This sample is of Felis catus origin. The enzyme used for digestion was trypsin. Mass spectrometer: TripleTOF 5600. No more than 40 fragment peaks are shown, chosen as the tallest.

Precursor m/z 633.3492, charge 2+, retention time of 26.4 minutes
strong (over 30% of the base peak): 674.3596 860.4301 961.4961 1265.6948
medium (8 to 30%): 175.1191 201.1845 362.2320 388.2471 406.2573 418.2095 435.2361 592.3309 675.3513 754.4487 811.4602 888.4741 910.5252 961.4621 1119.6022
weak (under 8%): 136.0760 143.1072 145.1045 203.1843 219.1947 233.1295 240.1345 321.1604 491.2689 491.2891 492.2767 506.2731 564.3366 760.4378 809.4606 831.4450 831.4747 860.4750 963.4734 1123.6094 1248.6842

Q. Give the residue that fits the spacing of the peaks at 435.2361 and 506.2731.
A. Difference 71.0370, in line with alanine (A) (residue mass 71.0371).

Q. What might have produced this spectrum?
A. [iTRAQ8plex]-TWPAAPYR
Confidence: secure, 99%

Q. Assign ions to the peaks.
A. imm(Y) at 136.08, y1 at 175.12, int PAA at 240.13, y2-NH3 at 321.16, b1 at 406.26, y3-NH3 at 418.21, y3 at 435.24, y4 at 506.27, a2 at 564.34, b2 at 592.33, y6 at 674.36, b4 at 760.44, b5 at 831.47, y7 at 860.43, b6-H2O at 910.53, precursor at 1265.69

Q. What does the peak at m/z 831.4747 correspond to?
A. Assignment for m/z 831.4747: b5, i.e. the first 5 residues (TWPAA), charge 1+.